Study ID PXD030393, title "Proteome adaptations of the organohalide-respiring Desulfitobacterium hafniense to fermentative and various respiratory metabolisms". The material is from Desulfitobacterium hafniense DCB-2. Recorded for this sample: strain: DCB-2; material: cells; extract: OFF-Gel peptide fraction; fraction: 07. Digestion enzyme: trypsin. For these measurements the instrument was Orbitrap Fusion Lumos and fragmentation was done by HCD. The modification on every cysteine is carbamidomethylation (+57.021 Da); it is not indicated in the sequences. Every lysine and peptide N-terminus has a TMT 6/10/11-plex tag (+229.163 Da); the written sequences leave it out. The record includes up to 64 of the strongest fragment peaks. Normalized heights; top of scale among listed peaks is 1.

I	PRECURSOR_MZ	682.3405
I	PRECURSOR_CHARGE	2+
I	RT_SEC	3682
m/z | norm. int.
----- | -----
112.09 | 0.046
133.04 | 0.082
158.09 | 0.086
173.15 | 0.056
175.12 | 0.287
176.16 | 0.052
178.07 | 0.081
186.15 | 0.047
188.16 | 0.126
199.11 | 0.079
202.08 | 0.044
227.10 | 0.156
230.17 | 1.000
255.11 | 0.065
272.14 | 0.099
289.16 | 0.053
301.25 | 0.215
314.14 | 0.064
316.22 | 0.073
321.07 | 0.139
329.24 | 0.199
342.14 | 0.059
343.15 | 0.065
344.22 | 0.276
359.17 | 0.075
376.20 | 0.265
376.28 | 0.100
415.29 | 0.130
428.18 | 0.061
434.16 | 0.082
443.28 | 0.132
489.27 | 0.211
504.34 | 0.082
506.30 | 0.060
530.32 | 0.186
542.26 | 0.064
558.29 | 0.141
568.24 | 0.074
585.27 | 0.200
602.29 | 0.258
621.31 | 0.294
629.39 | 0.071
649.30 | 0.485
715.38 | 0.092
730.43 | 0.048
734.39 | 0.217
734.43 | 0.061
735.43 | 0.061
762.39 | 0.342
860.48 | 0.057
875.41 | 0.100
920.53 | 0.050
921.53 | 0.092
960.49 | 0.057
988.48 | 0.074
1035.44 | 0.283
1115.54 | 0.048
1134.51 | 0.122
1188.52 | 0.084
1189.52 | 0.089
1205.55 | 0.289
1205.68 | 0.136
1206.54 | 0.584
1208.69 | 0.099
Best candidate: VCCLPESNR
Match probability: 0.99
Calculated monoisotopic mass: 1362.6587 Da; Precursor mass error: +5.7 ppm; Share of listed intensity explained: 56%; Bonds covered: 7 of 8; Taxon: Desulfitobacterium hafniense; Order not shown by the fragments: P5-E6
Labelled peaks: y1 at 175.12, y2 at 289.16, y3 at 376.20, y5 at 602.29, y6 at 715.38, y7 at 875.41, y8 at 1035.44, b1 at 329.24, b2 at 489.27, b3 at 649.30, b4 at 762.39, b6 at 988.48, y1-NH3 at 158.09, y2-NH3 at 272.14, y3-NH3 at 359.17, y5-NH3 at 585.27, a1 at 301.25, a3 at 621.31, a4 at 734.39, a6 at 960.49, int. PES at 314.14, int. PESN at 428.18, int. CCL at 434.16, imm(R-NH3) at 112.09, imm(C(cam)) at 133.04, intact tag at 230.17